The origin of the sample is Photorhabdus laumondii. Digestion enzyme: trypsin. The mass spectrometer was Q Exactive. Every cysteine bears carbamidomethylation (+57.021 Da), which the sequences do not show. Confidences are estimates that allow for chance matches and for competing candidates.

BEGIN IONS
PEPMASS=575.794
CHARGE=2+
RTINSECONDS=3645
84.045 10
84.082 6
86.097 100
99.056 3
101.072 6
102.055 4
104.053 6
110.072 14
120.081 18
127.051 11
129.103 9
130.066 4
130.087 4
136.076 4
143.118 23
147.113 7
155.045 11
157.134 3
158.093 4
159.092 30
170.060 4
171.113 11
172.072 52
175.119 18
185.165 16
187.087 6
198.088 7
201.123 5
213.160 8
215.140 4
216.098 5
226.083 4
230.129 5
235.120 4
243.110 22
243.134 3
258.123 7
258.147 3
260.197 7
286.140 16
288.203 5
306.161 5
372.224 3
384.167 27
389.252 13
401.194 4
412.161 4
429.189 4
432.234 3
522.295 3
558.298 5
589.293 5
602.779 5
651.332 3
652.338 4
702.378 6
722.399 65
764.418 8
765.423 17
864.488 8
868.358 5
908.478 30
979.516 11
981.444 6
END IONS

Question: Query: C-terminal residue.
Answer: That is arginine (R).

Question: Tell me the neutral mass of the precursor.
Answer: 1149.573 Da, i.e. (m/z − 1.00728) × 2.

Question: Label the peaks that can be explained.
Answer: 86.097 immonium L/I, 120.081 immonium F, 155.045 b2-17, 158.093 y1-17, 159.092 immonium W, 172.072 b2, 175.119 y1, 215.140 internal TI, 226.083 b3-17, 230.129 internal AW-28, 243.110 b3, 258.123 internal AW, 288.203 y2, 372.224 y3-17, 389.252 y3, 401.194 a4, 412.161 b4-17, 429.189 b4, 558.298 y4-17, 722.399 y5, 908.478 y6, 979.516 y7

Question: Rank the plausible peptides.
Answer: GNAWFWTIR (prob. 99%)
Probably mixed in: GDLVLEFDLK (2+, m/z 574.81): 147.113 y1, 260.197 y2, 286.140 b3, 522.295 y4, 651.332 y5, 764.418 y6